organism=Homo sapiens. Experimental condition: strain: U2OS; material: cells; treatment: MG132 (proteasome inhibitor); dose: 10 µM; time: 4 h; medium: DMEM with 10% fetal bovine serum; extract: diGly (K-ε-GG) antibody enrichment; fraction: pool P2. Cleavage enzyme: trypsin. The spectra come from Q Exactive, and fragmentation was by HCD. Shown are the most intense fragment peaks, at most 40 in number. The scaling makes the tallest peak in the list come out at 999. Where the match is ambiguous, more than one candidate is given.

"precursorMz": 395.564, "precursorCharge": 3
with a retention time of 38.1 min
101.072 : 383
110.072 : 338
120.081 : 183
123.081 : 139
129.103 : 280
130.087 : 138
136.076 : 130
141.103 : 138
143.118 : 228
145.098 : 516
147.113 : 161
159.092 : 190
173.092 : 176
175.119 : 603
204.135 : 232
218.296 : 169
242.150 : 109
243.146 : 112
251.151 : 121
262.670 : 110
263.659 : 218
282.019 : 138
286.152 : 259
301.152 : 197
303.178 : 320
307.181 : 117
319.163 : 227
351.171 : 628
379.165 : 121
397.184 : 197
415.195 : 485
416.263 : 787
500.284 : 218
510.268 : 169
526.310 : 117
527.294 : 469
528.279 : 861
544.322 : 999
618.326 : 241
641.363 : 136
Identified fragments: y1 +R (175.12), y2 +Q (303.18), y3 +L (416.26), y4 +Q (544.32), b3 +K(+114.04)GD (415.20), b4 +I (528.28), b5 +I (641.36), y2-NH3 (286.15), y4-H2O (526.31), y4-NH3 (527.29), b3-H2O (397.18), b4-H2O (510.27), a4 (500.28), int(IQ) (242.15), imm. Q (101.07)
Peptide call: K(+114.04)GDIIQLQR
Probability: 0.99
Formula: C50H89N17O16
Calculated monoisotopic mass: 1183.6673 Da
Share of listed intensity explained: 54%
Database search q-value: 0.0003
Measured neutral mass: 1183.670 Da